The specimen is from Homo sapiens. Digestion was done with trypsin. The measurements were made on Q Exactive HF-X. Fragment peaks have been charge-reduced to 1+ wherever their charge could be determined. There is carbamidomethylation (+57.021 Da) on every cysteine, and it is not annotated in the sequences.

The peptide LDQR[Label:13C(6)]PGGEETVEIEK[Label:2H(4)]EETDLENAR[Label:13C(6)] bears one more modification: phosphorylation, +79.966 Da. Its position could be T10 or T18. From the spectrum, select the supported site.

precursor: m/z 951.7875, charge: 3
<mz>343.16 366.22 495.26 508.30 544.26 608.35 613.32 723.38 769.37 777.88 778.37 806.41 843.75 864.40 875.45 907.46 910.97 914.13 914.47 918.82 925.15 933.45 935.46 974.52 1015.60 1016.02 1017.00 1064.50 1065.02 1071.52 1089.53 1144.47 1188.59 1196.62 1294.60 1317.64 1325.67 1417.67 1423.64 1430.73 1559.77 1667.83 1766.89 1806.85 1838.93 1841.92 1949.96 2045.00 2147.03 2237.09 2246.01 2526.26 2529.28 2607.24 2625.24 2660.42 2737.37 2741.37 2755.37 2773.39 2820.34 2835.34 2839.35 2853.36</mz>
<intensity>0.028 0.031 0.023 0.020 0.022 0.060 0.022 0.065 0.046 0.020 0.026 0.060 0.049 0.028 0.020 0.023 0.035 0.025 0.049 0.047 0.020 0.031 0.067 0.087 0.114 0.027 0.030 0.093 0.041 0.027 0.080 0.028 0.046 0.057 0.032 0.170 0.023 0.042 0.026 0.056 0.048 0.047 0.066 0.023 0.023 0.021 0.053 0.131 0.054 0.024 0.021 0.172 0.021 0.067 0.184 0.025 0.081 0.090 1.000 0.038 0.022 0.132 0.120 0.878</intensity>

Judged by b10 at 1089.53, b12 at 1317.64 and b13 at 1430.73, the fit is to T18 and not to T10. Site = T18; peptide = LDQR[Label:13C(6)]PGGEETVEIEK[Label:2H(4)]EET[Phospho]DLENAR[Label:13C(6)].

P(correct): 99%
Ions assigned: {"parent": 2853.36, "y22": 2625.24, "b12": 1317.64, "y9-H3PO4": 1064.50, "b10": 1089.53, "y22-H2O": 2607.24, "y8-H3PO4": 935.46, "y6": 723.38, "y7-H3PO4": 806.41, "y5": 608.35, "y10-H3PO4": 1196.62, "b13": 1430.73, "b17": 1949.96, "b14": 1559.77, "b11": 1188.59, "b16 2+": 910.97, "y10": 1294.60, "y3": 366.22, "y15 2+": 933.45, "b18-H3PO4 2+": 1017.00, "y9-H2O": 1144.47, "b10-H2O": 1071.52, "y11": 1423.64, "y20-H3PO4": 2237.09, "y11-H3PO4": 1325.67, "y4": 495.26, "b19": 2246.01}